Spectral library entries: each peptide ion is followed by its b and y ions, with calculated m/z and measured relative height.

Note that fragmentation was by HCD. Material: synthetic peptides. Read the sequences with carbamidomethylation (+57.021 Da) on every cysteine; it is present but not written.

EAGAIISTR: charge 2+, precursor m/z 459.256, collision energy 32
175.119 | 9 (y1) / 201.087 | 6 (b2) / 258.108 | 6 (b3) / 276.167 | 5 (y2) / 295.187 | 2 (y5²⁺) / 329.146 | 5 (b4) / 363.199 | 53 (y3) / 476.283 | 100 (y4) /
589.367 | 52 (y5) / 660.404 | 7 (y6) / 717.425 | 40 (y7) / 788.462 | 4 (y8)

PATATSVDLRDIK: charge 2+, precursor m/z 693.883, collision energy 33
147.113 | 28 (y1) / 169.097 | 100 (b2) / 260.197 | 47 (y2) / 270.145 | 75 (b3) / 341.182 | 30 (b4) / 375.224 | 5 (y3) / 442.230 | 11 (b5) / 473.272 | 2 (y8²⁺) /
506.775 | 1 (b10²⁺) / 523.796 | 9 (y9²⁺) / 529.262 | 4 (b6) / 531.325 | 8 (y4) / 559.314 | 6 (y10²⁺) / 564.288 | 15 (b11²⁺) / 609.838 | 29 (y11²⁺) / 620.830 | 6 (b12²⁺) /
644.409 | 100 (y5) / 743.357 | 7 (b8) / 759.436 | 34 (y6) / 858.504 | 23 (y7) / 945.536 | 67 (y8) / 1012.542 | 4 (b10) / 1046.584 | 83 (y9) / 1117.621 | 48 (y10) /
1127.569 | 27 (b11) / 1218.669 | 62 (y11) / 1240.653 | 4 (b12) / 1289.706 | 26 (y12)

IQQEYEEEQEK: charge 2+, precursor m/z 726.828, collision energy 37
147.113 | 32 (y1) / 242.150 | 100 (b2) / 276.155 | 25 (y2) / 370.208 | 16 (b3) / 404.214 | 37 (y3) / 477.706 | 3 (y7²⁺) / 499.251 | 4 (b4) / 533.257 | 44 (y4) /
662.299 | 52 (y5) / 670.286 | 3 (y10²⁺) / 791.357 | 41 (b6) / 954.405 | 47 (y7) / 1083.448 | 25 (y8) / 1177.501 | 4 (b9) / 1211.506 | 16 (y9)

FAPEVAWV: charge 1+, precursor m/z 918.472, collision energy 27
219.113 | 5 (b2) / 304.166 | 20 (y2) / 316.166 | 4 (b3) / 375.203 | 5 (y3) / 445.208 | 34 (b4) / 474.271 | 9 (y4) / 544.277 | 62 (b5) / 615.314 | 97 (b6) /
700.366 | 100 (y6) / 771.404 | 3 (y7) / 801.393 | 44 (b7)